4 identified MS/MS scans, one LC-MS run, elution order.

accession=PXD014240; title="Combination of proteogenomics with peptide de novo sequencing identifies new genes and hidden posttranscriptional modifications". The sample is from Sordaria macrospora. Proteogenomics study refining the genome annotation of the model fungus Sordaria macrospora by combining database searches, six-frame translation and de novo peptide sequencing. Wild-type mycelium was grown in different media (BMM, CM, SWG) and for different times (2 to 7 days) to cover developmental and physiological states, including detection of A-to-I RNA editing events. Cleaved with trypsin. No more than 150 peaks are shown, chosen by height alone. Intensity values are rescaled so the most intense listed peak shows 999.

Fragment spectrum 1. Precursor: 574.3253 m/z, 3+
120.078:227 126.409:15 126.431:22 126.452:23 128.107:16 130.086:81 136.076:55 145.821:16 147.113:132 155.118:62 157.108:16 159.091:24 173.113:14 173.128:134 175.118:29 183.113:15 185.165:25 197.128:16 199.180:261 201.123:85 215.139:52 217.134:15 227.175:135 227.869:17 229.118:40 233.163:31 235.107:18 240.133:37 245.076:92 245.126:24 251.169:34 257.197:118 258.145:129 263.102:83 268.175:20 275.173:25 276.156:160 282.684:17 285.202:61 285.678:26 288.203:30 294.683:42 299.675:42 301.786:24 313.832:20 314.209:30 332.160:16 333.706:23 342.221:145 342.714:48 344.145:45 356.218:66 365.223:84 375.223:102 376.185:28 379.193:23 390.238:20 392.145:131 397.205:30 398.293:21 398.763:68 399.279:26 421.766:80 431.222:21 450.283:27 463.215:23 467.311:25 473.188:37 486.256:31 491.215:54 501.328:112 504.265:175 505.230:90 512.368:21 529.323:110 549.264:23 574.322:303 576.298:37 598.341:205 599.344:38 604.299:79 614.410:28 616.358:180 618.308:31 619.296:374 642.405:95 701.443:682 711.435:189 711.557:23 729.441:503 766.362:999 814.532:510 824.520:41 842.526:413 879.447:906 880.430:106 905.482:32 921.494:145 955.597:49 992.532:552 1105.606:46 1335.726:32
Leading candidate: RKPFSILLFDEVEK (almost certain, 99%)
Modified residues: none
Calculated mass: 1719.9560 Da
Share of listed intensity explained: 82%
Bond coverage: 11 of 13
Measured neutral mass: 1719.954 Da
Fragment matches: F immonium (120.08), y1-NH3 (130.09), y1 (147.11), int. SI-CO (173.13), int. SI-H2O (183.11), int. IL-CO (199.18), int. SI (201.12), int. PF-CO (217.13), int. IL (227.18), int. EV (229.12), int. FS (235.11), int. DE (245.08), int. PF (245.13), y2-H2O (258.15), int. FD (263.10), b2-NH3 (268.18), y2 (276.16), b2 (285.20), b5-H2O++ (299.68), int. SIL (314.21), int. PFS (332.16), int. DEV (344.15), b6-H2O++ (356.22), b6++ (365.22), y3 (375.22), int. LFD (376.19), int. FDE (392.15), b7++ (421.77), y7-H2O++ (431.22), int. DEVE (473.19), y4-H2O (486.26), int. FDEV (491.22), a4 (501.33), y4 (504.27), int. LFDE (505.23), b4 (529.32), p+++ (574.32), b5-H2O (598.34), b5-H2O isotope (599.34), b5 (616.36), y5 (619.30), a6 (701.44), b6-H2O (711.44), b6 (729.44), y6 (766.36), a7 (814.53), b7-H2O (824.52), b7 (842.53), y7 (879.45), b8 (955.60), y8 (992.53), y9 (1105.61)

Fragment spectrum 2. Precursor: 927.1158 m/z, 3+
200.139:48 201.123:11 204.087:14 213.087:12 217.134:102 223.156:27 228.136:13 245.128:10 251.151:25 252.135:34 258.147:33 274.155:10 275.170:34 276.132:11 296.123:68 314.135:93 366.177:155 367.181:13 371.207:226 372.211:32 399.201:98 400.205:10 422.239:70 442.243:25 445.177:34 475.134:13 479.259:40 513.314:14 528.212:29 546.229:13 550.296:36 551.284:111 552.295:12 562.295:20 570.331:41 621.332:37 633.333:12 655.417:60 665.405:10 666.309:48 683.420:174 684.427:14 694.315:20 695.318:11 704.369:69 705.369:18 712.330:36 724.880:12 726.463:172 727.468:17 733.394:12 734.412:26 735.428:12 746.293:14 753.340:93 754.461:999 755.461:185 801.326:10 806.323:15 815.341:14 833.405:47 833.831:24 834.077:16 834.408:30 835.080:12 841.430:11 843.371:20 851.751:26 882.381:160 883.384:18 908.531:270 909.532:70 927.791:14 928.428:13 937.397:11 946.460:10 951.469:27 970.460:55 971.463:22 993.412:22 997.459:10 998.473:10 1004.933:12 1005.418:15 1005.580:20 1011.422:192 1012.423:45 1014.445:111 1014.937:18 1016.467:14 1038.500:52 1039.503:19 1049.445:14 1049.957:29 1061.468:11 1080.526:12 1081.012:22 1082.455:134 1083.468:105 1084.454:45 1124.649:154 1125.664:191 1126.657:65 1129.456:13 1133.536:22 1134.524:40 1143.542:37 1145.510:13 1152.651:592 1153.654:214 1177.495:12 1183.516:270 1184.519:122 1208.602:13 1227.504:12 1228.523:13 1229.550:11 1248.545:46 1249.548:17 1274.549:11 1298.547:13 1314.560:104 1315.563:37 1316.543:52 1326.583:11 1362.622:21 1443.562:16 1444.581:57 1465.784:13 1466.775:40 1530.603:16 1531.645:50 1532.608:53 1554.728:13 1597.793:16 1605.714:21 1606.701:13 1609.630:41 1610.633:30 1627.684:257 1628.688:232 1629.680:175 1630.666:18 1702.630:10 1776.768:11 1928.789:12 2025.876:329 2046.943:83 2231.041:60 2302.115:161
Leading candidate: IRVNSIAPGPFPSEMTAEESDEFQK (almost certain, 99%)
Modified residues: none
Calculated mass: 2778.3171 Da
Share of listed intensity explained: 64%
Bond coverage: 18 of 24
Measured neutral mass: 2778.326 Da
Fragment matches: int. SI (201.12), int. PF-CO (217.13), int. PF (245.13), int. PGP (252.14), y2-NH3 (258.15), y2 (275.17), int. FQ (276.13), int. PSE-H2O (296.12), int. PSE (314.14), int. PGPF (399.20), int. PGPF isotope (400.21), y3 (422.24), int. PSEM (445.18), y4 (551.28), b5 (570.33), b6-H2O (665.41), y5 (666.31), b6 (683.42), b6 isotope (684.43), b14-NH3++ (724.88), a7 (726.46), a7 isotope (727.47), b14++ (733.39), y6 (753.34), b7 (754.46), b7 isotope (755.46), y7 (882.38), y7 isotope (883.38), b9 (908.53), b9 isotope (909.53), y8-H2O (993.41), y18-NH3++ (1004.93), b10 (1005.58), y8 (1011.42), y8 isotope (1012.42), y9 (1082.46), y9 isotope (1083.47), b11 (1152.65), b11 isotope (1153.65), y10 (1183.52), y10 isotope (1184.52), y11 (1314.56), y11 isotope (1315.56), b14 (1465.78), y13 (1530.60), y14 (1627.68), y14 isotope (1628.69), y14 2nd isotope (1629.68), y17 (1928.79), y18 (2025.88)

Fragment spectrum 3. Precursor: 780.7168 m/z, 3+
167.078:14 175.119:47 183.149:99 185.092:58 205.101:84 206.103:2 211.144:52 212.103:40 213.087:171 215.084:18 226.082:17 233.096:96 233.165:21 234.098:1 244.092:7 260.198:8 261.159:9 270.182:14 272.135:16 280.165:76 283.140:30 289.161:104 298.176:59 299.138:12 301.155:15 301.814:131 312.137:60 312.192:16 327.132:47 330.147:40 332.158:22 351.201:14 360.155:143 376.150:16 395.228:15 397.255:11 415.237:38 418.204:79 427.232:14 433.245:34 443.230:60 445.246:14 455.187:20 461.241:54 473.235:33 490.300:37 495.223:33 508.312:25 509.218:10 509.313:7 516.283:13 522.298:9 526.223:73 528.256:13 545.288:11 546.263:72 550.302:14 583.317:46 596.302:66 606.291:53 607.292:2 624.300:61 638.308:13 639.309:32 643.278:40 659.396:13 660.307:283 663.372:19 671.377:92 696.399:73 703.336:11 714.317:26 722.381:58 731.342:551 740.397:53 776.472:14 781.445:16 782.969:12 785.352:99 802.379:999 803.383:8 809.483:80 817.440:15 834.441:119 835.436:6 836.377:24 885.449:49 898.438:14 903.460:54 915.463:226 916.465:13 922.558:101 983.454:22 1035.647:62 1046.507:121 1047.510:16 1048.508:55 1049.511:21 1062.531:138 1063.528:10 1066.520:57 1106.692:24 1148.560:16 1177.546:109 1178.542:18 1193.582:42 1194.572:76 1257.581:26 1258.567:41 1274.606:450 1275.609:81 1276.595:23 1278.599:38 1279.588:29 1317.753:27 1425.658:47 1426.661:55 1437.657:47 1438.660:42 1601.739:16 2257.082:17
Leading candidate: MTPLPSIYYPDFIAANQENR (almost certain, 99%)
Modified residues: none
Calculated mass: 2339.1256 Da
Share of listed intensity explained: 75%
Bond coverage: 16 of 19
Measured neutral mass: 2339.129 Da
Fragment matches: y1 (175.12), int. PL-CO (183.15), int. PS (185.09), a2 (205.10), a2 isotope (206.10), int. PL (211.14), int. PD (213.09), b2-H2O (215.08), int. EN-H2O (226.08), b2 (233.10), int. FI-CO (233.17), b2 isotope (234.10), int. EN (244.09), int. FI (261.16), y2-NH3 (272.14), int. LPS-H2O (280.17), y2 (289.16), int. LPS (298.18), int. YY-CO (299.14), b3-H2O (312.14), int. TPL (312.19), int. YY (327.13), b3 (330.15), int. PDF (360.16), int. YPD (376.15), int. PLPS (395.23), a4 (415.24), y3 (418.20), b4 (443.23), int. PSIY (461.24), int. PDFI (473.24), int. PLPSI (508.31), int. PLPSI isotope (509.31), y4-H2O (528.26), y4 (546.26), int. PSIYY (624.30), y5-NH3 (643.28), y5 (660.31), int. PLPSIY (671.38), y6-NH3 (714.32), b7-H2O (722.38), y6 (731.34), b7 (740.40), y7-NH3 (785.35), y7 (802.38), y7 isotope (803.38), b8-H2O (885.45), y8-NH3 (898.44), b8 (903.46), y8 (915.46), y8 isotope (916.47), b9-H2O (1048.51), b9-H2O isotope (1049.51), y9 (1062.53), y9 isotope (1063.53), b9 (1066.52), y10 (1177.55), y10 isotope (1178.54), y11-NH3 (1257.58), y11 (1274.61), y11 isotope (1275.61), b11 (1278.60), b12 (1425.66), b12 isotope (1426.66), y12 (1437.66), y12 isotope (1438.66)

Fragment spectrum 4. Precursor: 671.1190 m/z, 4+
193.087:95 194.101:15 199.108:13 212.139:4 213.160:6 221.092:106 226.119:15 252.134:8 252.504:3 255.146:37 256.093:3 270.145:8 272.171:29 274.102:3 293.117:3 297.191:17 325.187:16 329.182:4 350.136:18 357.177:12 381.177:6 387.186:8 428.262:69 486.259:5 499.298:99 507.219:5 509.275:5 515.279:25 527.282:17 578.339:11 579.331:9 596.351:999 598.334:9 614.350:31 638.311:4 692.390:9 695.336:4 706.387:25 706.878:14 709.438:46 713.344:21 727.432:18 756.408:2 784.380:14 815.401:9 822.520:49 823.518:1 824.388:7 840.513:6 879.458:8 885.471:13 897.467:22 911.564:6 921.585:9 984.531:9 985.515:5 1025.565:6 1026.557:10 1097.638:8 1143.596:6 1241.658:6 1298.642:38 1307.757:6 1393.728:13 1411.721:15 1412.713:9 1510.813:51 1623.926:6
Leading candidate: GYEPTASGLADALKGSEIVLIPAGVPR (highly likely, 90%)
Modified residues: none
Calculated mass: 2680.4436 Da
Share of listed intensity explained: 73%
Bond coverage: 10 of 26
Measured neutral mass: 2680.447 Da
Fragment matches: int. PT (199.11), int. IV (213.16), b2 (221.09), int. PAG (226.12), int. PTA-H2O (252.13), y2-NH3 (255.15), int. GSE-H2O (256.09), int. PTA (270.15), y2 (272.17), int. GSE (274.10), int. PAGV (325.19), int. ASGL (329.18), b3 (350.14), int. PTAS (357.18), int. GSEI (387.19), y4 (428.26), y5 (499.30), int. PTASGL (527.28), y6-NH3 (579.33), y6 (596.35), y7 (709.44), y8 (822.52), y8 isotope (823.52), y9 (921.59), y13 (1307.76)